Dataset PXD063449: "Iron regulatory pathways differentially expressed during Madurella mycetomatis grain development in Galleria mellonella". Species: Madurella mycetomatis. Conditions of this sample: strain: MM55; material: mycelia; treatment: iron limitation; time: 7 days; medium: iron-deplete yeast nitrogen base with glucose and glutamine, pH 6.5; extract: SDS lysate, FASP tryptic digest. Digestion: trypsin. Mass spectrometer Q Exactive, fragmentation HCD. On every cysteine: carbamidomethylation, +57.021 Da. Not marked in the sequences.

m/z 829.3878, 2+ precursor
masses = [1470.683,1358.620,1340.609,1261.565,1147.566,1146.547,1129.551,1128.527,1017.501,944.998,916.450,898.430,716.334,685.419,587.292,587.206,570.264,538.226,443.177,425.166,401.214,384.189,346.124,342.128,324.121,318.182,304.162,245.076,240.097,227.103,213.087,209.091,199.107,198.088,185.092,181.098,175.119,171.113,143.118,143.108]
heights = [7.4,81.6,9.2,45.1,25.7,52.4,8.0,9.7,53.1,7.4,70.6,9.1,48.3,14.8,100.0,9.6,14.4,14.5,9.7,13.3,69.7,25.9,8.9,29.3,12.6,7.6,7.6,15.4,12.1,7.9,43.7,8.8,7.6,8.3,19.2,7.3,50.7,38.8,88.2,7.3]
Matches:
1. GIEPDETSLEWPER	99%
PTMs: none; Calculated monoisotopic mass: 1656.7631 Da; Mass error: -1.3 ppm; Explained intensity: 86%; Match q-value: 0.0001; From protein: Ubiquitin thioesterase OTU (MMYC01_208612, A0A175VU19); Taxon: Madurella mycetomatis; Measured neutral mass: 1656.761 Da; Residues the ladder does not order: G1-I2, S8-L9
Peak annotations: y(1) = 175.119, y(2) = 304.162, y(3) = 401.214, y(4) = 587.292, y(5) = 716.334, y(7) = 916.450, y(8) = 1017.501, y(9) = 1146.547, y(10) = 1261.565, y(11) = 1358.620, b(2) = 171.113, y(3)-17 = 384.189, y(4)-17 = 570.264, y(9)-18 = 1128.527, y(11)-18 = 1340.609, a(2) = 143.118, int PD-28 = 185.092, int EP-28 = 199.107, int EP-18 = 209.091, int PD = 213.087, int EP = 227.103, int DE = 245.076, int EPD-18 = 324.121, int EPD = 342.128, int DET = 346.124, int PDET = 443.177